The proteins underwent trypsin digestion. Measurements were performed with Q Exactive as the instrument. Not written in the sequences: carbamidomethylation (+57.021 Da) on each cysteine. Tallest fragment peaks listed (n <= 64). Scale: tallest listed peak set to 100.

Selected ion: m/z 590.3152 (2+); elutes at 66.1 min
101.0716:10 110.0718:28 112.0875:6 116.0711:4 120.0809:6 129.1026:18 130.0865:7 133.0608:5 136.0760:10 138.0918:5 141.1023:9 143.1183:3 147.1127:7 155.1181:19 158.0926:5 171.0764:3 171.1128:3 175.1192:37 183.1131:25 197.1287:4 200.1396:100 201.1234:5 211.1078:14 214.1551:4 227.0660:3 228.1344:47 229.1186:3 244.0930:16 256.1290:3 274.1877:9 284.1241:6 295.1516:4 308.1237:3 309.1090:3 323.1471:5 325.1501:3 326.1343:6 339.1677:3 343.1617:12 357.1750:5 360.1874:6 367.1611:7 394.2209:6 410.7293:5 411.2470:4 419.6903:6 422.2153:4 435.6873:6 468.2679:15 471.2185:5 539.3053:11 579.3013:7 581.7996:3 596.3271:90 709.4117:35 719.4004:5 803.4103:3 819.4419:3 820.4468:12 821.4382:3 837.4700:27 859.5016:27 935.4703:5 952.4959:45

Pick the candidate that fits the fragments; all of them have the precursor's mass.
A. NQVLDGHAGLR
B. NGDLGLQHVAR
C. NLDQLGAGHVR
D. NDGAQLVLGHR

Answer: C
Ion matches (b and y): 1 for A, 1 for B, 12 for C and 1 for D.

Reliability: firm
Assignments: 101.0716 -> Q immonium; 110.0718 -> H immonium; 112.0875 -> R-NH3 immonium; 143.1183 -> internal-LG-CO; 158.0926 -> y1-NH3; 171.1128 -> internal-LG; 175.1192 -> y1; 200.1396 -> a2; 201.1234 -> internal-LD-CO; 211.1078 -> b2-NH3; 228.1344 -> b2; 229.1186 -> internal-LD; 244.0930 -> internal-DQ; 274.1877 -> y2; 323.1471 -> internal-GAGH; 325.1501 -> b3-H2O; 326.1343 -> b3-NH3; 343.1617 -> b3; 357.1750 -> internal-LDQ; 394.2209 -> y3-NH3; 410.7293 -> y8-NH3^2; 411.2470 -> y3; 468.2679 -> y4; 471.2185 -> b4; 539.3053 -> y5; 579.3013 -> y6-NH3; 581.7996 -> p-NH3^2; 596.3271 -> y6; 709.4117 -> y7; 820.4468 -> y8-NH3; 837.4700 -> y8; 935.4703 -> y9-NH3; 952.4959 -> y9